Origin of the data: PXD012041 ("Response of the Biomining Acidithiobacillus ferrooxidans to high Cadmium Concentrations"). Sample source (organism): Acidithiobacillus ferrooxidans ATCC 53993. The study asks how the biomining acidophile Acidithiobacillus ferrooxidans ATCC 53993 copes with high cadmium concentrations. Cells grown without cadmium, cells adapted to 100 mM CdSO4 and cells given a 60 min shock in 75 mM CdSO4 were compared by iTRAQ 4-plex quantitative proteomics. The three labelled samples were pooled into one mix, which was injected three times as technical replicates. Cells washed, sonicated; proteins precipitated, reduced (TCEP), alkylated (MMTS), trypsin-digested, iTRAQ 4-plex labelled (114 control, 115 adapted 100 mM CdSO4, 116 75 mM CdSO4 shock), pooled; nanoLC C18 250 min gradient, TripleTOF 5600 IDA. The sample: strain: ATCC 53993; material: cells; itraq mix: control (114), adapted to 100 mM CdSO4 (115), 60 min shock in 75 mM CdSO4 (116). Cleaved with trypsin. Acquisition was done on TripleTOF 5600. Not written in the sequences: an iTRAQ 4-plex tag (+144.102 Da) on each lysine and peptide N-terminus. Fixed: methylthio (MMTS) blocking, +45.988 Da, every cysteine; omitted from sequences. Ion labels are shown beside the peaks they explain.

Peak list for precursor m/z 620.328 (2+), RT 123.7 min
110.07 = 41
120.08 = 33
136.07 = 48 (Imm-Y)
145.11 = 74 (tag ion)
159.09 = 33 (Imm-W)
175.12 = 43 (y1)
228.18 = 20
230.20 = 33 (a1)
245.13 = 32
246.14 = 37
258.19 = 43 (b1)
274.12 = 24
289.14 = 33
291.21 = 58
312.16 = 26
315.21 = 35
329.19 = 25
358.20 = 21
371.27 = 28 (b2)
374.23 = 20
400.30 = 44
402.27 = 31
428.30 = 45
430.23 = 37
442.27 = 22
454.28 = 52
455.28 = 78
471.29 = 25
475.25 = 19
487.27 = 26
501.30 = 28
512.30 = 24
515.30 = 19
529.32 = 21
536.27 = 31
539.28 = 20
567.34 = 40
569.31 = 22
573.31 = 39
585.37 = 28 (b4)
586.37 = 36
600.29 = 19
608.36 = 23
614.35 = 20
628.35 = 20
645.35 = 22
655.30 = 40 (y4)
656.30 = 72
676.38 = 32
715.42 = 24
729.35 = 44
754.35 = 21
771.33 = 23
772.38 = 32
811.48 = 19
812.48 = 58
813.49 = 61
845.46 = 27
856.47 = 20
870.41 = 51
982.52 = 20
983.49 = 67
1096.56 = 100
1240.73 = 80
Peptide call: LLVDWYMR - fairly confident, 90%
Chemical formula: C56[13C]3H90N13[15N]O13S | Share of listed intensity explained: 16%